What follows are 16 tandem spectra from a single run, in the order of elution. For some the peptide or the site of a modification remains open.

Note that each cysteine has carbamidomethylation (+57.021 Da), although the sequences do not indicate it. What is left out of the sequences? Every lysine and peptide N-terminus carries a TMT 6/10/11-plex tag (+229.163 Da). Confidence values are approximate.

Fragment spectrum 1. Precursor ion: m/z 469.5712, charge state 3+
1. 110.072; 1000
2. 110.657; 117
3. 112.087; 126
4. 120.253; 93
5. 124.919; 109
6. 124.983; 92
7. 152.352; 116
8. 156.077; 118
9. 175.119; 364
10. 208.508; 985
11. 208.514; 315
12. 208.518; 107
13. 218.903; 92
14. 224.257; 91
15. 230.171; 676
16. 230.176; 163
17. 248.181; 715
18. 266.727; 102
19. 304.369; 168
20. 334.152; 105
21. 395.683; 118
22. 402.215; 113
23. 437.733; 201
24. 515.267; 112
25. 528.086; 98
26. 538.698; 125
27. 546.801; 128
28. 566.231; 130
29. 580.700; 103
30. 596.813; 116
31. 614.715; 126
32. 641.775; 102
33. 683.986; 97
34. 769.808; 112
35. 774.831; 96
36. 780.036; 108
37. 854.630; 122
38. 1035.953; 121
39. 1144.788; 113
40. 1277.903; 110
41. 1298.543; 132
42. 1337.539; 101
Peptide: none found
Measured neutral mass: 1405.692 Da

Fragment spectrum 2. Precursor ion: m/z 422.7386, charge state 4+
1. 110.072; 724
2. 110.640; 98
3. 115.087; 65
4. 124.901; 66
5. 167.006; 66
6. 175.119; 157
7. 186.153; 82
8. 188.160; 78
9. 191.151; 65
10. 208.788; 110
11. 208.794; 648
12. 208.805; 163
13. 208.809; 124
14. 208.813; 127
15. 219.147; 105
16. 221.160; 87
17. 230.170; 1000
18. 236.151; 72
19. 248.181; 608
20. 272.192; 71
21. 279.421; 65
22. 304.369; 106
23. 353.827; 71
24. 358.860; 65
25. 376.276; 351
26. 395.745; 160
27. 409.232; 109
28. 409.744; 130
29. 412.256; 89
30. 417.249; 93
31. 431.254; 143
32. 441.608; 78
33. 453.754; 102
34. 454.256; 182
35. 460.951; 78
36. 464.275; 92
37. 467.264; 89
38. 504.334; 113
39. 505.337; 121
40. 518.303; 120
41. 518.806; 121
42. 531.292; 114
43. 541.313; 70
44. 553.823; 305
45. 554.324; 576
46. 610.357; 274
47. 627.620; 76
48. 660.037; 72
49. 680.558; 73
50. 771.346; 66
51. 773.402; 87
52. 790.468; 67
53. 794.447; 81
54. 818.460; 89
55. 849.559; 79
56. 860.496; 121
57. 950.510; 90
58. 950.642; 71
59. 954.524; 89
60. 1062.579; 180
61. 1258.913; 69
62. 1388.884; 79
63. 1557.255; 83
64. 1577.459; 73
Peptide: not identified
Measured neutral mass: 1686.925 Da

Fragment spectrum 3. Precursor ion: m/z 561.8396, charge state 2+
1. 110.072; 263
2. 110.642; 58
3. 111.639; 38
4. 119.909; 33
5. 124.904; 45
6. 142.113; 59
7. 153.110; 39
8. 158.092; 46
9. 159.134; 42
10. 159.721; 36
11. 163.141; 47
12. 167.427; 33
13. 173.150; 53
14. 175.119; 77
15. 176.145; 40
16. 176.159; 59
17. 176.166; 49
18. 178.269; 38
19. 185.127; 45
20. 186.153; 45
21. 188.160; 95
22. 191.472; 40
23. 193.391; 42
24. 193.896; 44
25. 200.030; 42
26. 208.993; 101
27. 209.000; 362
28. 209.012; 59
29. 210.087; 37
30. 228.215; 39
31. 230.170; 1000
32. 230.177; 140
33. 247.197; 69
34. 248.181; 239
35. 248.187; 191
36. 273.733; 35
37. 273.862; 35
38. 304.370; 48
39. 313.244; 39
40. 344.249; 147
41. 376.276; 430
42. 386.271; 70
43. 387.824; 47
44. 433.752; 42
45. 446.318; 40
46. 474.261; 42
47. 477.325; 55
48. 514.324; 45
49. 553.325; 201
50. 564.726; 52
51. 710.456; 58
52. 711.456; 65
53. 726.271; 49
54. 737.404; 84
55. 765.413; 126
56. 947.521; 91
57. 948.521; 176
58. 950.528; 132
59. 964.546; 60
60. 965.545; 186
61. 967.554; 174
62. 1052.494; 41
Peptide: unknown
Measured neutral mass: 1121.665 Da

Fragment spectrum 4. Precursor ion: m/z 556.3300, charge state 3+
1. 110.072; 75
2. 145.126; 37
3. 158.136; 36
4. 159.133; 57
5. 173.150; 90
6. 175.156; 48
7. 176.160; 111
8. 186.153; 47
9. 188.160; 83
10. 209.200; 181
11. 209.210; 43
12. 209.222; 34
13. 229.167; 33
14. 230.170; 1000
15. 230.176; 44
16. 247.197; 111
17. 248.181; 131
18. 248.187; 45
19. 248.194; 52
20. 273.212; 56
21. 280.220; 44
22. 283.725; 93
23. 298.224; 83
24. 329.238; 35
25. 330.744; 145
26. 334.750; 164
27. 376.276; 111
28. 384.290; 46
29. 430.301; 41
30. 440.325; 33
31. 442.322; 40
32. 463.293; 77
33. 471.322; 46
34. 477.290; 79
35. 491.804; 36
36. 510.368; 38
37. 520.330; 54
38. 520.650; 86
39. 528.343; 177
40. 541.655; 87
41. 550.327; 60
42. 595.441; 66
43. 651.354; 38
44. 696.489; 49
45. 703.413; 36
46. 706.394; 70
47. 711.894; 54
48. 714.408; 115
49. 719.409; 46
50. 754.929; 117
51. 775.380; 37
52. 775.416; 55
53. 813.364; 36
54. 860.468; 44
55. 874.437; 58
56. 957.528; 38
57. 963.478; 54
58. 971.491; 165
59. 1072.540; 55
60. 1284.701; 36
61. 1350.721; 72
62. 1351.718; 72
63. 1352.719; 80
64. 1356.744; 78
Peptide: none found
Measured neutral mass: 1665.968 Da

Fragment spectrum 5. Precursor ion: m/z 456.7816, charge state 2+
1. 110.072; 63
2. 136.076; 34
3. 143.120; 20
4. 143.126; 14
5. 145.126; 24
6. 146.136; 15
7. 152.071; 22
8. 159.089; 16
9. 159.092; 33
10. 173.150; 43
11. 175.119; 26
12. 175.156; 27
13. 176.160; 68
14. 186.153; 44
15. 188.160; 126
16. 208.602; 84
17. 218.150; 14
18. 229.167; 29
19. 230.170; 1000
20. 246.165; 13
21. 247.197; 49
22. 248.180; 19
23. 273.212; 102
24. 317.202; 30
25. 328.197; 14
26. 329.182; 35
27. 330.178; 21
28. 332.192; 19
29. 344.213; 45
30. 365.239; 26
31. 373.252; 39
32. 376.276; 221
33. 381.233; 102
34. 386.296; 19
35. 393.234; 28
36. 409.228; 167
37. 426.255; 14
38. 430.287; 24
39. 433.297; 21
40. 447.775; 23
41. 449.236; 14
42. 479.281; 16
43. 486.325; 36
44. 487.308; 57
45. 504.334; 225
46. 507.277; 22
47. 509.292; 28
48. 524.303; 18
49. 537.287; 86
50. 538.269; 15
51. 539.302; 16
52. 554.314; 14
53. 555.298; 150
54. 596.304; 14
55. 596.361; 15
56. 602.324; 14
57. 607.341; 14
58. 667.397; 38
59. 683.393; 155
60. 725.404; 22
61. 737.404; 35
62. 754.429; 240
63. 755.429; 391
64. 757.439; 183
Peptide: unknown
Measured neutral mass: 911.549 Da

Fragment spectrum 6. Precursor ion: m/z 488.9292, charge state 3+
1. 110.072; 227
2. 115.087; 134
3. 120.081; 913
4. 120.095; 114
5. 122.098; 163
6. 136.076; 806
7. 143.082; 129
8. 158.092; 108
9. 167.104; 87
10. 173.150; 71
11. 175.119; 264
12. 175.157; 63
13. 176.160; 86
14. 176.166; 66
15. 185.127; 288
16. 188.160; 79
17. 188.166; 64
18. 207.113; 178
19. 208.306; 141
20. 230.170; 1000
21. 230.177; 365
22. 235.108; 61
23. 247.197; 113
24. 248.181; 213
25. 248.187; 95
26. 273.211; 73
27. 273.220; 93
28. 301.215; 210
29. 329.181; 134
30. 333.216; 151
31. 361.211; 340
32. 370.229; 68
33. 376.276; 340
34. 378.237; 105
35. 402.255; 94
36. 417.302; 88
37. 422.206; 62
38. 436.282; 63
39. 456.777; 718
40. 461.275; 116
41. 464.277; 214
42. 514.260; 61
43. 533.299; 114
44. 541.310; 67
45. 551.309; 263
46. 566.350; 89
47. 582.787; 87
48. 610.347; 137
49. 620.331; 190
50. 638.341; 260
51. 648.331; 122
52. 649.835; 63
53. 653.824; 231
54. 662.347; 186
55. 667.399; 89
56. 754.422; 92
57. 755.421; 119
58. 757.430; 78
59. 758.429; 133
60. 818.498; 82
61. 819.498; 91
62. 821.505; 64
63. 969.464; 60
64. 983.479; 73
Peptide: no peptide assigned
Measured neutral mass: 1463.766 Da

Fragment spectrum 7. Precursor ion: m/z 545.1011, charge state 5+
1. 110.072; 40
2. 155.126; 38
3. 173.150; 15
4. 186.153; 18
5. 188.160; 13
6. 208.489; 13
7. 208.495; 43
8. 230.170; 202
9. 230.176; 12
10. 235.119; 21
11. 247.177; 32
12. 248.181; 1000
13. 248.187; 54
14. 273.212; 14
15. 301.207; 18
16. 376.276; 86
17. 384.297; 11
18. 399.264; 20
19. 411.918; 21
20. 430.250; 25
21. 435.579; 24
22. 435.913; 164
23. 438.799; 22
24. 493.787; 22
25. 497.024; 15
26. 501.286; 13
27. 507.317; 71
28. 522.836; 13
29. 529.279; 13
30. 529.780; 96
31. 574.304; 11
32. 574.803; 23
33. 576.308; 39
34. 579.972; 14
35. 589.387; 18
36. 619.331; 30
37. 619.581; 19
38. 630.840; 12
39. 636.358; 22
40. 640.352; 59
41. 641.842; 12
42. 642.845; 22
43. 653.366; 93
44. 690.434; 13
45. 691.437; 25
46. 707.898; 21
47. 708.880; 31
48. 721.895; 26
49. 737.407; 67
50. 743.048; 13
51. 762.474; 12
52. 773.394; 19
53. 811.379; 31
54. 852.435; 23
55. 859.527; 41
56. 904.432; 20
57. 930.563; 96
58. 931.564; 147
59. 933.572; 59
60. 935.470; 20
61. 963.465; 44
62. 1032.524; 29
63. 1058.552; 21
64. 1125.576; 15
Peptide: no peptide assigned
Measured neutral mass: 2720.469 Da

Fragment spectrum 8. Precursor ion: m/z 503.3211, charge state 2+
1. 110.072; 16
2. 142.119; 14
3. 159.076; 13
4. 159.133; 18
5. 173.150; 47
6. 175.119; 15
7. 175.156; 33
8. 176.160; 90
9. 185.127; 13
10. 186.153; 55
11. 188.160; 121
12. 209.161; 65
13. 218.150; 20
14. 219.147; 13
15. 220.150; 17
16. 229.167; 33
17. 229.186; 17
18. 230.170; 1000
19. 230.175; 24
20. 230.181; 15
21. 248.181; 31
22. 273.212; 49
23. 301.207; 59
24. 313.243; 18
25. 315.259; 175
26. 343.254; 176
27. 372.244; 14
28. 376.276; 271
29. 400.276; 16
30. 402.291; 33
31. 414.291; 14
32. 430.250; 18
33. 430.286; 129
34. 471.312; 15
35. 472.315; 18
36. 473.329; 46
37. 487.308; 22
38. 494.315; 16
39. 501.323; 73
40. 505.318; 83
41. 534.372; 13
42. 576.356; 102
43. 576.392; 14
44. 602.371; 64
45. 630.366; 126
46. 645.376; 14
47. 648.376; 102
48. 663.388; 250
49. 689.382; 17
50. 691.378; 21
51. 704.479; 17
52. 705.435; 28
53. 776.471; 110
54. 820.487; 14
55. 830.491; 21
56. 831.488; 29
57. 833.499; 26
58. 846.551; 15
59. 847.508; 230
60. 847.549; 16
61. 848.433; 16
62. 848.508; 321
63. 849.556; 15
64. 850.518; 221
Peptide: unassigned
Measured neutral mass: 1004.628 Da

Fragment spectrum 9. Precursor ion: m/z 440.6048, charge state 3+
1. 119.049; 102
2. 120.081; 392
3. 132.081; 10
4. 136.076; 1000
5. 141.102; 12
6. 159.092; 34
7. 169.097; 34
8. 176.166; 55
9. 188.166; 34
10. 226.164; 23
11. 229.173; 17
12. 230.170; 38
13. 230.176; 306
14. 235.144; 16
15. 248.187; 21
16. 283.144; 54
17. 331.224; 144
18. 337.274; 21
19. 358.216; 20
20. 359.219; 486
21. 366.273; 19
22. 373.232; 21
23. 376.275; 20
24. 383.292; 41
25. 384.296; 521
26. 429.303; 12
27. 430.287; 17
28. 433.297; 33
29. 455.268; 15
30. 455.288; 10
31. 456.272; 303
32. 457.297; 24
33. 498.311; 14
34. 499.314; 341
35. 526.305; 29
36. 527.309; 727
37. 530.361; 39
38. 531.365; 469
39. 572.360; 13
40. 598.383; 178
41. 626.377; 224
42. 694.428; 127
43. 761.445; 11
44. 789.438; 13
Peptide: not identified
Measured neutral mass: 1318.793 Da

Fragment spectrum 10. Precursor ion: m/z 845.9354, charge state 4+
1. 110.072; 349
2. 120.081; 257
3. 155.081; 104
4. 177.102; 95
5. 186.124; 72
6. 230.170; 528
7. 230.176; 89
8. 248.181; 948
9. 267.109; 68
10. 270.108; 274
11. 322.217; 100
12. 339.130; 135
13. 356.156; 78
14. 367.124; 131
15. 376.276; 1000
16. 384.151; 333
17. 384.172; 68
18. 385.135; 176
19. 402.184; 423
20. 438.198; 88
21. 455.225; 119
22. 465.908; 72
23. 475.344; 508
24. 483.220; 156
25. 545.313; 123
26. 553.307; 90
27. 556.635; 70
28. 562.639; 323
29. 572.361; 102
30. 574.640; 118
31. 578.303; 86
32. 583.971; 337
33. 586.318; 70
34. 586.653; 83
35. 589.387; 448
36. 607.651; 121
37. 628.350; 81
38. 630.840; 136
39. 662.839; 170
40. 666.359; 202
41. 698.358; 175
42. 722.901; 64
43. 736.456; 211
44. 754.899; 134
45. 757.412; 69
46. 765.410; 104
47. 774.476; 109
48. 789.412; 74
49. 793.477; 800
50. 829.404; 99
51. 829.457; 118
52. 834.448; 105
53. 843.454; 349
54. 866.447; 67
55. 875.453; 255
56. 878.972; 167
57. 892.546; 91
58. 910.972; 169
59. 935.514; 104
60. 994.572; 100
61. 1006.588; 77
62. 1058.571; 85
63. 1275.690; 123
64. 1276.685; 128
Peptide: no reliable match
Measured neutral mass: 3379.712 Da

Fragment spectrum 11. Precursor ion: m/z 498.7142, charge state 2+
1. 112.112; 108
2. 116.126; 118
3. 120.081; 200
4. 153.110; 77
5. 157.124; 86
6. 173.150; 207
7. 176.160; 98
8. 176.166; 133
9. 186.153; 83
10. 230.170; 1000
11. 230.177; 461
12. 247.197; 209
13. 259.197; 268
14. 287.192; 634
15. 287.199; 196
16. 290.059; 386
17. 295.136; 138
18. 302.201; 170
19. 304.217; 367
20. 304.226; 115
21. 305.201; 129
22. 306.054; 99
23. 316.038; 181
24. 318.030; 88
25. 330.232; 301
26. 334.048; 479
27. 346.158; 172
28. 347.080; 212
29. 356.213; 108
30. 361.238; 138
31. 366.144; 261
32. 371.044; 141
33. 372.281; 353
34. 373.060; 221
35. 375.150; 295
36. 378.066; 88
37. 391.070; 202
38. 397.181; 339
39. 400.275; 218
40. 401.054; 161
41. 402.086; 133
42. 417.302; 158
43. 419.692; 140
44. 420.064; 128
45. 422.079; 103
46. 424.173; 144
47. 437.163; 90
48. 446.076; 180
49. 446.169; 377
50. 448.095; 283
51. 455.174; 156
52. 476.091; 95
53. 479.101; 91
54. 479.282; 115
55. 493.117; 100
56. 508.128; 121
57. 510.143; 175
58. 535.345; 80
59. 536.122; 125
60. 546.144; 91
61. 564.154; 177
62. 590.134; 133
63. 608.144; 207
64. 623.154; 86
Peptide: no reliable match
Measured neutral mass: 995.414 Da

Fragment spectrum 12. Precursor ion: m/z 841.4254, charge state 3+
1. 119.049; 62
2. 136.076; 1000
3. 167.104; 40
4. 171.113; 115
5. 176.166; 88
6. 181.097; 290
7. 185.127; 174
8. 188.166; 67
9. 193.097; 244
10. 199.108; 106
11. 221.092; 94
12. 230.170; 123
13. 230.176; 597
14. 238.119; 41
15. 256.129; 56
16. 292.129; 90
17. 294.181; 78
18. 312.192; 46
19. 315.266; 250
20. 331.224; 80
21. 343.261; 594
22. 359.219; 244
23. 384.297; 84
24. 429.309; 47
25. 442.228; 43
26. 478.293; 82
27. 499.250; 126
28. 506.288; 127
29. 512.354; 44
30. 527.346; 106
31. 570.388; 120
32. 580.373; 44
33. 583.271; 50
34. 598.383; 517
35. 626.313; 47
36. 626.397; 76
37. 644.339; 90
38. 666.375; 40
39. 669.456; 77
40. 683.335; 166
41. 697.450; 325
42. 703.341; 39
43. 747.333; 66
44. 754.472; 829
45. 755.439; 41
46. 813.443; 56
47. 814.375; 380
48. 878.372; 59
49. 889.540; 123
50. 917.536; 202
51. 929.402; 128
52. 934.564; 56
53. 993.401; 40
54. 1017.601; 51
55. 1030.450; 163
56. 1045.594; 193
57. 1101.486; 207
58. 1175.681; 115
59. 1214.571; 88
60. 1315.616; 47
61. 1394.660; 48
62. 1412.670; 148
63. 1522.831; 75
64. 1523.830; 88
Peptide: unknown
Measured neutral mass: 2521.254 Da

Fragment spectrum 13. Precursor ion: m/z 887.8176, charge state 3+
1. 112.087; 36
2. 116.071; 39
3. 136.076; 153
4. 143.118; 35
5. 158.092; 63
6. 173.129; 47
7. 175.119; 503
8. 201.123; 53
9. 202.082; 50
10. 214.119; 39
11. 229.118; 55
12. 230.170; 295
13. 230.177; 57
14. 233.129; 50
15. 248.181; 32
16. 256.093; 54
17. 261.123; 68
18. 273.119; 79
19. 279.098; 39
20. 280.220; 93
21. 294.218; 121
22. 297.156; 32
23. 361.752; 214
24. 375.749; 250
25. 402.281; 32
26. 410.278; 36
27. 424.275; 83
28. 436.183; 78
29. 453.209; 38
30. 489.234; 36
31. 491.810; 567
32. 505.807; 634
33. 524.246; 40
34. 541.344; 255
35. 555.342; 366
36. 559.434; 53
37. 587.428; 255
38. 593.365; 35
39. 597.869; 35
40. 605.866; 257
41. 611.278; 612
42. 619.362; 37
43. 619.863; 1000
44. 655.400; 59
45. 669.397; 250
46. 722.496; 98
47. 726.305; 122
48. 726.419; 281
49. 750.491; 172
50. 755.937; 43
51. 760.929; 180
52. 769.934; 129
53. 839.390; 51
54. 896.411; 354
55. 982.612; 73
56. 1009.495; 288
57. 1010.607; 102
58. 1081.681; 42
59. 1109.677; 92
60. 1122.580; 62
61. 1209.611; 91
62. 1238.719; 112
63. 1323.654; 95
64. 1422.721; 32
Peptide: no reliable match
Measured neutral mass: 2660.431 Da

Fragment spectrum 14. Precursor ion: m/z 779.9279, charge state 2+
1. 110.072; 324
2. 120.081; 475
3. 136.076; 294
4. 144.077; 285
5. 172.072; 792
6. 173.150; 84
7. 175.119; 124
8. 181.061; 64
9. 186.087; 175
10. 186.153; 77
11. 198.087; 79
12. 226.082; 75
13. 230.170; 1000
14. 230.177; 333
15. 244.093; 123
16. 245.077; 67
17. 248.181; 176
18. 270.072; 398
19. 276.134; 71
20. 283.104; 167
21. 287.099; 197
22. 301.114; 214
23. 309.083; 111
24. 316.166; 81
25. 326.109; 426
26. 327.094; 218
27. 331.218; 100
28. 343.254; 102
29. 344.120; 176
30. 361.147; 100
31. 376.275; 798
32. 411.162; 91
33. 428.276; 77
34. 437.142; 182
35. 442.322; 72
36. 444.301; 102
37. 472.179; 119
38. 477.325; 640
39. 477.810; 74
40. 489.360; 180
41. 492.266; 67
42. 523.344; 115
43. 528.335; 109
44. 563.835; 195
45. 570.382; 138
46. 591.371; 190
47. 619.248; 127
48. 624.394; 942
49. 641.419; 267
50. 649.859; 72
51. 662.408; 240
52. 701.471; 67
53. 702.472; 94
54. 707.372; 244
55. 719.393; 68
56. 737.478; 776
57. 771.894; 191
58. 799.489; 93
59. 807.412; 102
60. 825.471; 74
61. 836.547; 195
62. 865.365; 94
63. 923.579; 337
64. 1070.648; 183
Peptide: no peptide assigned
Measured neutral mass: 1557.841 Da

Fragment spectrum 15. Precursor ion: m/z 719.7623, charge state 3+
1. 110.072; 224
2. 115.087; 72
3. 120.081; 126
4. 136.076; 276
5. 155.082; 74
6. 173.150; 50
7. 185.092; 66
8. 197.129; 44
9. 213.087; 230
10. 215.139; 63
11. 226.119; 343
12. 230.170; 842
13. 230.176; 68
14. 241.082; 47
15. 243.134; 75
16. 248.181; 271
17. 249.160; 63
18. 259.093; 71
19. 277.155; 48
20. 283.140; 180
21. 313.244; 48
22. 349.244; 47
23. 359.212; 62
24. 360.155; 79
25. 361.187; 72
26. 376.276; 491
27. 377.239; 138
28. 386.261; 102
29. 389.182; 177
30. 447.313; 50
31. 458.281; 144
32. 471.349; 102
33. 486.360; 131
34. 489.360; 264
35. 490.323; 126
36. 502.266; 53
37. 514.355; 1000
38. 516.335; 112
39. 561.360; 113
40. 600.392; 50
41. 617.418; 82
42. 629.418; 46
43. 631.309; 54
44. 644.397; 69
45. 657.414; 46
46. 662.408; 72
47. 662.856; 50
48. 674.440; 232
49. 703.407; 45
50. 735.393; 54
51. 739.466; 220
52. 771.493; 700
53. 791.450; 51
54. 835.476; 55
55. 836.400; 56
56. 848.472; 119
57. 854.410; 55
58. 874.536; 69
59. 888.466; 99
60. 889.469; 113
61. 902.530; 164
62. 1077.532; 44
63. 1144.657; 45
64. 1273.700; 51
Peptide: no reliable match
Measured neutral mass: 2156.265 Da

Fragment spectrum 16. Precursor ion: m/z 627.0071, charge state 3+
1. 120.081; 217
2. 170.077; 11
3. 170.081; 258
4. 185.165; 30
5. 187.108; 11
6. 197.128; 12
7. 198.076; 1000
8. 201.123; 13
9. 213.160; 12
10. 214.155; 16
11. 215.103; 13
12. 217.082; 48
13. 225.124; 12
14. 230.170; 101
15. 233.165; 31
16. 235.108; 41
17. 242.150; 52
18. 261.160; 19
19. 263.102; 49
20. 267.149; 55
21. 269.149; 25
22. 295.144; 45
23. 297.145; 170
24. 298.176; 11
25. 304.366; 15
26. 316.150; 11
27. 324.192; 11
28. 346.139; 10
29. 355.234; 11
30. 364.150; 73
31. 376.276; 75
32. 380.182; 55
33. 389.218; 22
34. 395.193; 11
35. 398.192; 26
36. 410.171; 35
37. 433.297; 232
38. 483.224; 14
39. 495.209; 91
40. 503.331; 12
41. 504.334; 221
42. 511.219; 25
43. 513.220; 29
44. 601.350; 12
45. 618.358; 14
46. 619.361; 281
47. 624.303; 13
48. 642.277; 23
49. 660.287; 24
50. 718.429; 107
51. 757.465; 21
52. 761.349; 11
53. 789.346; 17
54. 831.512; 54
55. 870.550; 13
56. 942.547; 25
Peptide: not identified
Measured neutral mass: 1877.999 Da

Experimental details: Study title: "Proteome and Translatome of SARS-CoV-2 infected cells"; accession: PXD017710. The biological material was derived from Homo sapiens. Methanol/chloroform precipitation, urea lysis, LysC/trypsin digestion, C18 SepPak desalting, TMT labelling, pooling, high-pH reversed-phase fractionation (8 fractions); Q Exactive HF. enzyme=trypsin. The measurements used Q Exactive HF as the mass spectrometer and HCD for fragmentation.